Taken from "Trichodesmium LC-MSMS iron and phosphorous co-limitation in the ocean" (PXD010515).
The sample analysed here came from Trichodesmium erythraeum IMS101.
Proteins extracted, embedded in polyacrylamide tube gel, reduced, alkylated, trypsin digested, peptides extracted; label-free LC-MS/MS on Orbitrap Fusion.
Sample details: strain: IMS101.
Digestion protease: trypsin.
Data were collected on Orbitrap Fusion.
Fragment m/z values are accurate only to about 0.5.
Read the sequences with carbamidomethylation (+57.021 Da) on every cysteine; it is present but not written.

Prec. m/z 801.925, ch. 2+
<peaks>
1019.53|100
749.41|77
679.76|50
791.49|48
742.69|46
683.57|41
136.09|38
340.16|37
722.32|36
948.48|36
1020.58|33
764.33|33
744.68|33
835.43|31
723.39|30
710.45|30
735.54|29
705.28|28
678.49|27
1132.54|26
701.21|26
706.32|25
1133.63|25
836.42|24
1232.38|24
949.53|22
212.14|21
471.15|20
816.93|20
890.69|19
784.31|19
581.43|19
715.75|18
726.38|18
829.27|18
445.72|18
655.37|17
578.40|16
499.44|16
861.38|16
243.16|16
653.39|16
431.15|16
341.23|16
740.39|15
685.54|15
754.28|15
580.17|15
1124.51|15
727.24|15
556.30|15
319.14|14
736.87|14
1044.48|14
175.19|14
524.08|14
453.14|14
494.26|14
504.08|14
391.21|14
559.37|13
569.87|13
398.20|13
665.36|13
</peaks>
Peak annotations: 1019.53 (y9+), 136.09 (Y immonium), 722.32 (y6+), 948.48 (y8+), 1020.58 (y9+ isotope), 835.43 (y7+), 705.28 (y6-NH3+), 1132.54 (y10+), 949.53 (y8+ isotope), 471.15 (b4+), 655.37 (b6+), 431.15 (y4+), 740.39 (a7+), 556.30 (a5+), 1044.48 (b9+), 175.19 (y1+), 453.14 (b4-H2O+), 559.37 (y5+)
Match: MPNQIAIIYQGQAR (0.99)
Modified residues: none
Matched intensity: 31%
Bond coverage: 8 of 13
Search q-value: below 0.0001
Species: Trichodesmium erythraeum
Neutral mass: 1601.835 Da